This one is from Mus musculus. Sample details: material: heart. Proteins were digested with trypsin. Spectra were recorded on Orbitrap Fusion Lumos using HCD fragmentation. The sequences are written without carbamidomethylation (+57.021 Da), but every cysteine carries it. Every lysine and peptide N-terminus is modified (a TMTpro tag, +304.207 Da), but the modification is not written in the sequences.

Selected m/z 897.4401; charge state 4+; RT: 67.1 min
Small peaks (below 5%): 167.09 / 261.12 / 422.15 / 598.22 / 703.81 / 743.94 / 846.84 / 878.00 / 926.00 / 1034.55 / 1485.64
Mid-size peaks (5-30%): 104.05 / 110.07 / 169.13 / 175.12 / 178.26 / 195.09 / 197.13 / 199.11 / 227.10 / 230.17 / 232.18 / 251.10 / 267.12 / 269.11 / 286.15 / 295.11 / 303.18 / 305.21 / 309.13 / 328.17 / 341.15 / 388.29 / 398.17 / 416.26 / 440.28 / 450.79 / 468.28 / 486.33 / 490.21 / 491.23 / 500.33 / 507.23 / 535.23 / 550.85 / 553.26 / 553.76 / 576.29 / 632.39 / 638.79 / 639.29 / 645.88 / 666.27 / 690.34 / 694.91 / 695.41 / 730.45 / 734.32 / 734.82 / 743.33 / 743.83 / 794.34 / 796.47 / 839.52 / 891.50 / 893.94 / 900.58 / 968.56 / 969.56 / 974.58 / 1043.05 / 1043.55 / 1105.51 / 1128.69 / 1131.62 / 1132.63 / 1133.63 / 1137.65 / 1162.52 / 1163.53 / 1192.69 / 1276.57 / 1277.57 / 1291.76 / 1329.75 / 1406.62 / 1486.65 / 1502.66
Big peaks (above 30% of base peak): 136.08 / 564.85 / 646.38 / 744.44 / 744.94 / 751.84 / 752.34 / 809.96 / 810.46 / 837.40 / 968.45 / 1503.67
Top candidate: YKVEYPVMYSTDPENGHMFNCIQR, 0.99
Formula: C147[13C]14H242N36[15N]4O46S3 | Matched intensity: 83% | Backbone bonds with an ion: 20 of 23 | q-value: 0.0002 | Precursor neutral mass: 3585.731 Da
Annotation: 104.05 imm(M) | 110.07 imm(H) | 136.08 imm(Y) | 167.09 internal GH-CO | 169.13 internal PV-CO | 175.12 y1+ | 195.09 internal GH | 197.13 internal PV | 199.11 internal PE-CO | 227.10 internal PE | 251.10 internal YS | 261.12 internal YP | 267.12 internal MY-CO | 269.11 internal HM | 286.15 y2-NH3+ | 295.11 internal MY | 303.18 y2+ | 305.21 cleaved tag | 309.13 internal NGH | 328.17 internal PVM | 341.15 internal PEN | 398.17 internal PENG | 416.26 y3+ | 422.15 internal FNC | 440.28 a1+ | 450.79 b2++ | 468.28 b1+ | 491.23 internal YPVM | 500.33 b3++ | 535.23 internal PENGH | 553.26 y8++ | 564.85 b4++ | 576.29 y4+ | 638.79 y10++ | 639.29 y10++ M+1 | 646.38 b5++ | 666.27 internal PENGHM | 690.34 y5+ | 694.91 b6++ | 695.41 b6++ M+1 | 743.33 y12-NH3++ | 743.83 y12-NH3++ M+1 | 744.44 b7++ | 744.94 b7++ M+1 | 751.84 y12++ | 752.34 y12++ M+1 | 809.96 b8++ | 810.46 b8++ M+1 | 837.40 y6+ | 891.50 b9++ | 900.58 b2+ | 926.00 b10-H2O++ | 968.45 y7+ | 1043.05 b12++ | 1043.55 b12++ M+1 | 1105.51 y8+ | 1128.69 b4+ | 1162.52 y9+ | 1163.53 y9+ M+1 | 1276.57 y10+ | 1277.57 y10+ M+1 | 1291.76 b5+ | 1485.64 y12-NH3+ | 1502.66 y12+ | 1503.67 y12+ M+1